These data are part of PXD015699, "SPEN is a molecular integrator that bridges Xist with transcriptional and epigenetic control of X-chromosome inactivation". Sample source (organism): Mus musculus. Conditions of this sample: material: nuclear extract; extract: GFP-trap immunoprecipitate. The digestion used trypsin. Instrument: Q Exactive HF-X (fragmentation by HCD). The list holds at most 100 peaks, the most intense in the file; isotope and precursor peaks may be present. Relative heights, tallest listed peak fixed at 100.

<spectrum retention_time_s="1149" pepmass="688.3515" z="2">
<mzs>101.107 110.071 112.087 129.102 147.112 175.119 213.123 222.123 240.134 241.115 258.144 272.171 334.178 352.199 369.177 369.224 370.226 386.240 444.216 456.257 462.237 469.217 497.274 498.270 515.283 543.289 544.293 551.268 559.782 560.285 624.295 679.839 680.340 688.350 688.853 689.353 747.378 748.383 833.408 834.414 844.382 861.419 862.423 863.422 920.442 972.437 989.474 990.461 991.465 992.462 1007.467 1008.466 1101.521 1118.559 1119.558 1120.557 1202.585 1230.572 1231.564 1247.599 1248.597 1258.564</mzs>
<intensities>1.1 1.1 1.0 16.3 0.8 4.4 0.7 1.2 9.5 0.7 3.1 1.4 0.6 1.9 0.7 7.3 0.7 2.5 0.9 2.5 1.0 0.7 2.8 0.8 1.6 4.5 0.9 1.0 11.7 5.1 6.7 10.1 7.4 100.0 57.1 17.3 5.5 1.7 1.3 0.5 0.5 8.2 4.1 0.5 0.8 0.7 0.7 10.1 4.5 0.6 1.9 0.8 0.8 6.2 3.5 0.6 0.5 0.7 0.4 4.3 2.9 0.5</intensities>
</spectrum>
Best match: KEKENGFSSPPR (0.99)
Chemical formula: C59H94N18O20
Calculated monoisotopic mass: 1374.6892 Da
Matched intensity: 92%
Bonds covered: 10 of 11
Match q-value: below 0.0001
Species: Mus musculus
Precursor neutral mass: 1374.688 Da
Order taken from the database: G6-F7
Matched peaks: 175.119 = y1; 272.171 = y2; 369.224 = y3; 456.257 = y4; 543.289 = y5; 747.378 = y7; 861.419 = y8; 990.461 = y9; 1118.559 = y10; 559.782 = y10++; 1247.599 = y11; 624.295 = y11++; 258.144 = b2; 386.240 = b3; 515.283 = b4; 833.408 = b7; 920.442 = b8; 1007.467 = b9; 352.199 = y3-NH3; 844.382 = y8-NH3; 1101.521 = y10-NH3; 551.268 = y10-NH3++; 1230.572 = y11-NH3; 240.134 = b2-H2O; 241.115 = b2-NH3; 497.274 = b4-H2O; 989.474 = b9-H2O; 101.107 = a1; 679.839 = precursor-NH3++; 688.350 = precursor++; 369.177 = internal SSPP; 112.087 = immonium R-NH3; 370.226 = y3 isotope; 544.293 = y5 isotope; 560.285 = y10++ isotope; 680.340 = precursor-NH3++ isotope; 688.853 = precursor++ isotope; 689.353 = precursor++ 2nd isotope; 748.383 = y7 isotope; 834.414 = b7 isotope; 862.423 = y8 isotope; 863.422 = y8 2nd isotope; 991.465 = y9 isotope; 992.462 = y9 2nd isotope; 1008.466 = b9 isotope; 1119.558 = y10 isotope; 1120.557 = y10 2nd isotope; 1248.597 = y11 isotope